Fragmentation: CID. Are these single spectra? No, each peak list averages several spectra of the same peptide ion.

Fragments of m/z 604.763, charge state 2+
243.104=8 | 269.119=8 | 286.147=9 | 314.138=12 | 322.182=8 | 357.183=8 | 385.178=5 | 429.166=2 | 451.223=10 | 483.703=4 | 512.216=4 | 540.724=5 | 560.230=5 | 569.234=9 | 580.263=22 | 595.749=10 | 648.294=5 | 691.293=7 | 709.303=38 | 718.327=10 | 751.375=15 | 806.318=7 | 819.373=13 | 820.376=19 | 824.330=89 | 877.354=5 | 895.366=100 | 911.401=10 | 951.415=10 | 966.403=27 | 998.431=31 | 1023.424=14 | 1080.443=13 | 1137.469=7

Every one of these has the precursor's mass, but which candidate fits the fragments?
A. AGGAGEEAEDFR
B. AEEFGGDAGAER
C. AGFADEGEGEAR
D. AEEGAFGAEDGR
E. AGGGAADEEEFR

E; AGGGAADEEEFR.

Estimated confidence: 0.99
Ions assigned:
- 895.366: y(7)
- 824.330: y(6)
- 709.303: y(5)
- 966.403: y(8)
- 580.263: y(4)
- 1023.424: y(9)
- 1080.443: y(10)
- 314.138: b(5)
- 595.749: precursor-H2O(2+)
- 451.223: y(3)
- 286.147: a(5)
- 569.234: y(11)(2+)
- 243.104: b(4)
- 357.183: a(6)
- 322.182: y(2)
- 806.318: y(6)-H2O
- 691.293: y(5)-H2O
- 1137.469: y(11)
- 560.230: y(11)-H2O(2+)
- 540.724: y(10)(2+)
- 877.354: y(7)-H2O
- 385.178: b(6)
- 483.703: y(8)(2+)
- 512.216: y(9)(2+)